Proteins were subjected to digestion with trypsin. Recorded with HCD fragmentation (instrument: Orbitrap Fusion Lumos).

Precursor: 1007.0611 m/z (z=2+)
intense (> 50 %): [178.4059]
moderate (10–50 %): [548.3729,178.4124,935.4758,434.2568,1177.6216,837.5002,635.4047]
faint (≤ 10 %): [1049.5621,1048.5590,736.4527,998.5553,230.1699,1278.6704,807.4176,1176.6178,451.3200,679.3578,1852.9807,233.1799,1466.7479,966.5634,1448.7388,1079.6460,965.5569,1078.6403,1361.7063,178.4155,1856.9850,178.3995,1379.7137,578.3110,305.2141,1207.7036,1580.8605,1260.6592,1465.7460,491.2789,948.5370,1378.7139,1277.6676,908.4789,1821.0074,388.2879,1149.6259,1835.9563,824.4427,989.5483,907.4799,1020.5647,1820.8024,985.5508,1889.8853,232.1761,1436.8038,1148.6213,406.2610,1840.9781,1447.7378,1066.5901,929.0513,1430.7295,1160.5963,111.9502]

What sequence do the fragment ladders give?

Precursor: m/z 1007.0611; charge: 2+; neutral mass: 2012.108 Da.

y ladder, starting at 19.018 for water plus a proton, read from the C-terminus:
y1 451.3200: +432.3022 = K(+304.21)
y2 548.3729: +97.0529 = P
y3 635.4047: +87.0318 = S
y4 736.4527: +101.0480 = T
y5 837.5002: +101.0475 = T
y6 965.5569: +128.0567 = Q
y7 1078.6403: +113.0834 = L/I
Last y ion to MH+: 934.47 = a gap (residues unknown)

From the N-terminus, the b series, with one proton (1.007) as its origin:
b1 434.2568: +433.2495 = E with the terminal +304.21
b2 491.2789: +57.0221 = G
b3 578.3110: +87.0321 = S
b4 679.3578: +101.0468 = T
b5 807.4176: +128.0598 = Q
b6 935.4758: +128.0582 = Q
b7 1048.5590: +113.0832 = L/I
b8 1176.6178: +128.0588 = Q
b9 1277.6676: +101.0498 = T
b10 1378.7139: +101.0463 = T
b11 1465.7460: +87.0321 = S
From: last b ion; to: whole peptide (MH+ - H2O); difference: 529.36 = a gap consistent with K(+304.21) + P

Matched to (tmtpro)-EGSTQQLQTTSPK(tmtpro), 2012.104 Da calc. Telling L from I takes more than these masses.

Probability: 0.99
Marked peaks: 548.3729 y2+, 935.4758 b6+, 434.2568 b1+, 837.5002 y5+, 635.4047 y3+, 1049.5621 b7+ isotope, 1048.5590 b7+, 736.4527 y4+, 998.5553 precursor-NH3++, 807.4176 b5+, 1176.6178 b8+, 451.3200 y1+, 679.3578 b4+, 966.5634 y6+ isotope, 1079.6460 y7+ isotope, 965.5569 y6+, 1078.6403 y7+, 1379.7137 b10+ isotope, 578.3110 b3+, 305.2141 intact tag, 1465.7460 b11+, 491.2789 b2+, 948.5370 y6-NH3+, 1378.7139 b10+, 1277.6676 b9+, 1149.6259 a8+ isotope, 907.4799 a6+, 1020.5647 a7+, 1148.6213 a8+, 406.2610 a1+, 1447.7378 b11-H2O+